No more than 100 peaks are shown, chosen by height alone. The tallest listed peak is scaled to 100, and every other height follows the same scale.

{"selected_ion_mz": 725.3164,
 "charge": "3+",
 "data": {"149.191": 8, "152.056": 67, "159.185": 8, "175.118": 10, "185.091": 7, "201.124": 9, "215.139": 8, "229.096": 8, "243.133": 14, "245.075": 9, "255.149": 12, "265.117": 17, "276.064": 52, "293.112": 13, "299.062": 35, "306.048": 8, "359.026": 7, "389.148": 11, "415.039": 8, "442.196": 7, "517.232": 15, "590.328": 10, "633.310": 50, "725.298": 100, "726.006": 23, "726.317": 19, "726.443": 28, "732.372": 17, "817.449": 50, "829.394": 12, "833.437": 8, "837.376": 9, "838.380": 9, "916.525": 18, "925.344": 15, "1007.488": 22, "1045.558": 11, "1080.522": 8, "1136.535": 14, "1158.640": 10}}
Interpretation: C[Carbamidomethyl]DIEYEDIESSTVSSHFR
P(correct): 90%
Alternative assignments: -
Mods: carbamidomethylation on C1
Chemical formula: C91H136N24O36S
Calculated monoisotopic mass: 2172.9270 Da
Share of listed intensity explained: 23%
Bonds covered: 7 of 17
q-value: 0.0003
Explained peaks: y1 at 175.118; b2 at 276.064; b3 at 389.148; y5 at 633.310; y6 at 732.372; y9 at 1007.488; y10 at 1136.535

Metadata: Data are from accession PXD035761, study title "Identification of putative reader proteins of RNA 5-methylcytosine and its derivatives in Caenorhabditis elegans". The sample material stems from Caenorhabditis elegans. Whole-worm lysate pulldown with biotinylated modified RNA baits; TCEP reduction, iodoacetamide alkylation, Lys-C/trypsin digestion, C18 desalting; nano RP-LC (50 cm EASY-Spray C18, 4 h gradient) on Q Exactive, DDA top-15 HCD; MaxQuant, iBAQ. Recorded for this sample: material: whole worm lysate, RNA bait pulldown; time: gravid adult; medium: NGM plates with E. coli HB101. Enzyme: trypsin. The instrument was Q Exactive. Fragment peaks have been charge-reduced to 1+ wherever their charge could be determined.